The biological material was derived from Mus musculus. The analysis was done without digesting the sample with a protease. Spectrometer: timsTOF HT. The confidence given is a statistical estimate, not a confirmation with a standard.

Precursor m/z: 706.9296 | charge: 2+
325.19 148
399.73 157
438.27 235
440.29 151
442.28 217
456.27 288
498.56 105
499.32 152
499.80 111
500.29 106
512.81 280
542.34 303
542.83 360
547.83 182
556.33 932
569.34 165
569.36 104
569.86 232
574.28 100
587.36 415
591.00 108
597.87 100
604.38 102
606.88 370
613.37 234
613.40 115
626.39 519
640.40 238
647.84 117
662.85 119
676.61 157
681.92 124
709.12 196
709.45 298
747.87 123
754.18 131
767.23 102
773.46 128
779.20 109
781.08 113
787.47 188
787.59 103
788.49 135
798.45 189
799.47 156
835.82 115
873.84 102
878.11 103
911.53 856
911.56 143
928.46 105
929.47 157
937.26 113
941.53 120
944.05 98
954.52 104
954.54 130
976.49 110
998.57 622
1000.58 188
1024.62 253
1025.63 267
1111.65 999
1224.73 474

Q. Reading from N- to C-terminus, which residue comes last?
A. Glycine, i.e. G.

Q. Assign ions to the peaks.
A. y7 = 626.39, y8 +F = 773.46, y12²⁺ = 606.88, b6 = 640.40, b7 +F = 787.47, b9 +PG = 941.53, b10 +G = 998.57, b11 +L = 1111.65, b11²⁺ = 556.33, b12 +L = 1224.73, y12-H2O²⁺ = 597.87, internal PGGLL = 438.27, internal PKLT = 440.29, internal PKLTF = 587.36

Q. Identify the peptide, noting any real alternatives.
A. SIPKLTFPGGLLIG (confidence 99%)

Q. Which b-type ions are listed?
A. b6, b7, b9, b10, b11 and b12.